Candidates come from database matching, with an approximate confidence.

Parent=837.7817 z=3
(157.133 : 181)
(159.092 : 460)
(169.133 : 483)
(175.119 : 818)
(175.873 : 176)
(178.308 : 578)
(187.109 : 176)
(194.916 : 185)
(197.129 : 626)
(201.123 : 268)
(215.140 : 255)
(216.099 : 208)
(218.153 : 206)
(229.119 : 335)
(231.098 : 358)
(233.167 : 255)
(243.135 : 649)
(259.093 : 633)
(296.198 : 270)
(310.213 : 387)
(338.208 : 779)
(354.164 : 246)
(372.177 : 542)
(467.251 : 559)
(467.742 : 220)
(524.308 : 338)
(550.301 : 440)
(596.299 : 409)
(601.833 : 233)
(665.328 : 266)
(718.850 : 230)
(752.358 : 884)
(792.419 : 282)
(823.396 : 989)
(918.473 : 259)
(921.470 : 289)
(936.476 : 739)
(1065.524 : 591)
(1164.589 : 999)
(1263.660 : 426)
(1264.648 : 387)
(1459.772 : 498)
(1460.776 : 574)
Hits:
1) (pyro)-QLLEELTELPVVVELASDFLDR [high]
Modifications: cyclisation to pyroglutamate on the N-terminus
Molecular formula: C114H183N25O38
Order taken from the database: Q1-L3, L6-L9, P10-V11, F19-D21
Marked peaks: y1 (175.119); a2 (197.129); internal-VE-CO (201.123); internal-LT (215.140); internal-VE (229.119); internal-TE (231.098); internal-LE (243.135); internal-EE (259.093); internal-PVV (296.198); a3 (310.213); b3 (338.208); internal-LEE-H2O (354.164); internal-LEE (372.177); b4 (467.251); internal-PVVVE (524.308); y4 (550.301); b5 (596.299); y5 (665.328); y6 (752.358); b7-H2O (792.419); y7 (823.396); y8-H2O (918.473); y8 (936.476); y9 (1065.524); y10 (1164.589); y11 (1263.660); y13 (1459.772); y13 13C (1460.776)

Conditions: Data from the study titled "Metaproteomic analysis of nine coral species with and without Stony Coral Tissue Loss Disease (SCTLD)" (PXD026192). Sample details: organism: Pseudodiploria strigosa; material: coral nubbin (tissue with skeleton). Protease used: trypsin. Which instrument? Orbitrap Fusion Lumos.